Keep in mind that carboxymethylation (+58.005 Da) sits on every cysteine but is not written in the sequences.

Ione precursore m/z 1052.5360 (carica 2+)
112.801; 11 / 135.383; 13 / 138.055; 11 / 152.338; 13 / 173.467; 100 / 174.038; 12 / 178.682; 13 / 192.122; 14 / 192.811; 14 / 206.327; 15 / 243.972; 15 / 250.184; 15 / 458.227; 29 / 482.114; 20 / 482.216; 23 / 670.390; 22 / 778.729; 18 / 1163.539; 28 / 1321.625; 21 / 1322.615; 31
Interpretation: ISEQIVIGTPGTVLDWCSK (low, 60%); other (low, 40%)
Observed mass: 2103.057 Da
Peak labels:
* 458.227 = b4
* 670.390 = b6
* 1163.539 = y10
* 1321.625 = y12

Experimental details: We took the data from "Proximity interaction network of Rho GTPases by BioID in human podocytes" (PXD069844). This one is from Homo sapiens. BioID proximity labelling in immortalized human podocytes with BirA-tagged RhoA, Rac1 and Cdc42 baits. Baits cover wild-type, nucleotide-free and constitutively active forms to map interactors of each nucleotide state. Sample details: material: immortalized podocytes, streptavidin pulldown; treatment: BioID bait Rac1; genotype: nucleotide-free mutant. The digest was prepared with trypsin. The spectra were recorded on Orbitrap Fusion.